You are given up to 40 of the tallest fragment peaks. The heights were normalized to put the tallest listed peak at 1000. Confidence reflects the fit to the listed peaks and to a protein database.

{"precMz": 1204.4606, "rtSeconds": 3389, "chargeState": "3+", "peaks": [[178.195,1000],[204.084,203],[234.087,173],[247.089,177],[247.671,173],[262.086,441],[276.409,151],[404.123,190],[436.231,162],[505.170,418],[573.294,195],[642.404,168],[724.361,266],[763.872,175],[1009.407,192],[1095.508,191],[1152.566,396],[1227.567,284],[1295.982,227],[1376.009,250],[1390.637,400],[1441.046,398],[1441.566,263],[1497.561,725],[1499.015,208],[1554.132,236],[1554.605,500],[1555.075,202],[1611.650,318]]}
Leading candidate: TC[+57.0215]QDINEC[+57.0215]ETTNEC[+57.0215]REDEMC[+57.0215]WNYHGGFR
Probability correct: 90%
Alternative assignments: none close
Modified residues: carbamidomethylation on C2, carbamidomethylation on C8, carbamidomethylation on C14 and carbamidomethylation on C20 | Molecular formula: C144H211N45O55S5 | Theoretical neutral mass: 3610.3701 Da | Error: -2.8 ppm | Backbone bonds with an ion: 7 of 27 | Protein's organism: Homo sapiens | Neutral mass: 3610.360 Da
Peak assignments:
234.087,a2
262.086,b2
404.123,int C[+57.0215]QD
436.231,y4
505.170,b4
573.294,y5
1376.009,y21^2
1497.561,y23^2
1554.132,y24^2
1554.605,y12-17
1611.650,y25^2

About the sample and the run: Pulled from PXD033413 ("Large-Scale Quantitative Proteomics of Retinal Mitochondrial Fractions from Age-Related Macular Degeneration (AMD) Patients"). In terms of species, the sample is from Homo sapiens. Conditions of this sample: material: retinal pigment epithelium, organelle-enriched fraction; clinical group: early AMD (Minnesota Grading System stage 2). enzyme=trypsin. Acquired on Orbitrap Fusion Lumos.